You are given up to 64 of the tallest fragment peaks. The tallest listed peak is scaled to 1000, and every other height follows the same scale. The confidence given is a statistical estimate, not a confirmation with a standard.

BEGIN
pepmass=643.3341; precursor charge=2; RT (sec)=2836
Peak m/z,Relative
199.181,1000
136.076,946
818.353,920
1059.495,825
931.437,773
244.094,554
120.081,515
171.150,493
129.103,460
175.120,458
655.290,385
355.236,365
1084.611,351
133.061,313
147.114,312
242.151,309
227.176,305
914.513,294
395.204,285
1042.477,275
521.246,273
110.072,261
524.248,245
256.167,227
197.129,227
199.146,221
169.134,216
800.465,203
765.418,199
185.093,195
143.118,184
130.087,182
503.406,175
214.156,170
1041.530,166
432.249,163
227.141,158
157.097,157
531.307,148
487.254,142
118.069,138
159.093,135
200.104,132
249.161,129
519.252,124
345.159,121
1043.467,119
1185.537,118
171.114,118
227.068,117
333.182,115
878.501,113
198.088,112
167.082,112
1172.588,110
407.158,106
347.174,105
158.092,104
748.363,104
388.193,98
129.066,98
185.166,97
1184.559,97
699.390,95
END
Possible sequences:
1. IIQLYMEGYR | confident, 99%
Modified residues: none; Formula: C59H92N14O16S; Theoretical neutral mass: 1284.6536 Da; Mass error: +0.0 ppm; Share of listed intensity explained: 46%; Precursor neutral mass: 1284.654 Da; Order not shown by the fragments: G8-Y9
Marked peaks: y1 +R 175.120, y3 +GY 395.204, y4 +E 524.248, y5 +M 655.290, y6 +Y 818.353, y7 +L 931.437, y8 +Q 1059.495, y9 +I 1172.588, b2 +II 227.176, b3 +Q 355.236, y1-NH3 158.092, y8-NH3 1042.477, y8-H2O 2+ 521.246, a2 199.181, internal IQ-CO 214.156, internal IQ 242.151, immonium Y 136.076
Likely interfering peptide: VVGLNGVLQVER (2+, m/z 641.88): b2 199.146, b3 256.167, y7 800.465, y8 914.513, y10 1084.611

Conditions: The sample was digested using trypsin. The fragmentation method was HCD.